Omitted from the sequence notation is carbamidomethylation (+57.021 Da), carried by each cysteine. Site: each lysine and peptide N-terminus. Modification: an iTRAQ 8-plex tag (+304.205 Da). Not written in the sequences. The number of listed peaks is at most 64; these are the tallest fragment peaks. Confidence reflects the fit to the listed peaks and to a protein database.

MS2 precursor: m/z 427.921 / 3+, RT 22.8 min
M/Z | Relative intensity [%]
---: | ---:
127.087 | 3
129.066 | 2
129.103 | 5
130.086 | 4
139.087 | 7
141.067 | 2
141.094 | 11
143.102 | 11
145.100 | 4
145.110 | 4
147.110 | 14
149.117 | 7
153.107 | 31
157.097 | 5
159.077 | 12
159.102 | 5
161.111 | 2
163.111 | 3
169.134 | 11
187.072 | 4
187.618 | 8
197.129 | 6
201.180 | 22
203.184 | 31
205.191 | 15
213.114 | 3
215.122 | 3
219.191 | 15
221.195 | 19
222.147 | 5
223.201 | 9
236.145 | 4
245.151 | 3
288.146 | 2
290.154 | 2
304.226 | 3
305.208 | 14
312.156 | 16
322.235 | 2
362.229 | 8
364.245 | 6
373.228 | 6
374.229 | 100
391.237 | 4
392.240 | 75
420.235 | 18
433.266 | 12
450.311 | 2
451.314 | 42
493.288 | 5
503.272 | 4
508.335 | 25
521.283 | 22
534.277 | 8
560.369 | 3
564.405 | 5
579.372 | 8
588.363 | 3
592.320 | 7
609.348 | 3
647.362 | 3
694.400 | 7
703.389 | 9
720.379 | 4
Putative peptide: SPVDAGK
Estimated confidence: high
Molecular formula: C42[13C]14H96N14[15N]2O17
Calculated mass: 1280.7550 Da
Explained intensity: 29%
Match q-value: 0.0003
Precursor neutral mass: 1280.741 Da
What each peak is: 305.208 = tag ion | 312.156 = internal PVD | 364.245 = a1 | 392.240 = b1 | 451.314 = y1 | 508.335 = y2 | 560.369 = a3 | 579.372 = y3 | 588.363 = b3 | 694.400 = y4 | 703.389 = b4

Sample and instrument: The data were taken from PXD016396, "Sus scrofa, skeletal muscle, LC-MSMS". Source species: Sus scrofa domesticus. Experimental condition: run type: fraction series; strain: Duroc x Landrace x Large White crossbred; material: longissimus dorsi skeletal muscle; multiplexed diets: control (1.31% lysine), lysine deficiency (0.83% lysine), lysine rescue, pooled reference; fraction: 8. Digestion protease: trypsin. Run on Orbitrap Fusion, fragmented with HCD.